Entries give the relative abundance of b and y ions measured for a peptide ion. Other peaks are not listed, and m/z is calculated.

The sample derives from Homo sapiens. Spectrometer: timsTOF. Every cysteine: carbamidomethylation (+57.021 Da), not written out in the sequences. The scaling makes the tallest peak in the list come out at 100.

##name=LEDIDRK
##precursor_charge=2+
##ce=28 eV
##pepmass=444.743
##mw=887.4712
243.134/26 = b2+
303.214/28 = y2+
358.161/22 = b3+
418.241/22 = y3+
531.325/30 = y4+
586.272/36 = b5+
646.352/100 = y5+
742.373/24 = b6+
775.394/61 = y6+

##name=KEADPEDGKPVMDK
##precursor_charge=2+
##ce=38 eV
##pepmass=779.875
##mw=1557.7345
393.180/100 = y3+
444.209/50 = b4+
589.301/75 = y5+
774.418/60 = y7+
1115.540/59 = y10+
1166.569/42 = b11+

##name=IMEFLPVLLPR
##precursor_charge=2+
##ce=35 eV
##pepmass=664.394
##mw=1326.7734
272.172/77 = y2+
374.174/45 = b3+
385.256/35 = y3+
521.243/73 = b4+
597.408/49 = y5+
694.461/100 = y6+
807.545/49 = y7+
954.614/40 = y8+
1083.656/40 = y9+
1214.697/38 = y10+

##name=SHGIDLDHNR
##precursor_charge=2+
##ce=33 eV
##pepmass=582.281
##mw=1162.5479
225.098/24 = b2+
282.120/37 = b3+
289.162/37 = y2+
395.204/11 = b4+
426.221/69 = y3+
510.231/18 = b5+
541.248/73 = y4+
623.315/18 = b6+
654.332/47 = y5+
738.342/20 = b7+
769.359/46 = y6+
882.443/50 = y7+
939.464/100 = y8+
989.444/22 = b9+
1076.523/16 = y9+

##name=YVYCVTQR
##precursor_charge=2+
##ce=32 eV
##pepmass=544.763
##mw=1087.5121
503.294/65 = y4+
663.324/100 = y5+
786.349/45 = b6+
826.388/78 = y6+
925.456/30 = y7+

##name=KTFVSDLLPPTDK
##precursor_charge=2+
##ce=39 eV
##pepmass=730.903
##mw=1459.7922
262.140/35 = y2+
377.218/76 = b3+
460.240/50 = y4+
557.293/65 = y5+
670.377/55 = y6+
783.461/61 = y7+
791.430/52 = b7+
898.488/100 = y8+
904.514/93 = b8+
985.520/44 = y9+
1001.567/65 = b9+
1231.657/54 = y11+

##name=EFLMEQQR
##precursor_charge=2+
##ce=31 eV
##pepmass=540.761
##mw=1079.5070
277.118/26 = b2+
303.178/31 = y2+
390.202/20 = b3+
431.236/20 = y3+
560.279/20 = y4+
691.319/100 = y5+
804.403/47 = y6+
951.472/6 = y7+

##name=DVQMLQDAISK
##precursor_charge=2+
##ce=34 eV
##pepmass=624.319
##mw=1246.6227
215.103/16 = b2+
234.145/10 = y2+
343.161/58 = b3+
347.229/15 = y3+
418.266/24 = y4+
474.202/10 = b4+
533.293/58 = y5+
587.286/11 = b5+
661.352/90 = y6+
715.344/7 = b6+
774.436/98 = y7+
830.371/8 = b7+
901.408/19 = b8+
905.476/100 = y8+
1014.492/5 = b9+
1033.535/19 = y9+

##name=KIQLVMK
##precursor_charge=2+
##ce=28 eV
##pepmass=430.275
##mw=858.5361
278.153/49 = y2+
370.245/41 = b3+
377.222/34 = y3+
483.329/65 = b4+
490.306/26 = y4+
582.397/100 = b5+
618.364/82 = y5+
713.438/17 = b6+
731.448/43 = y6+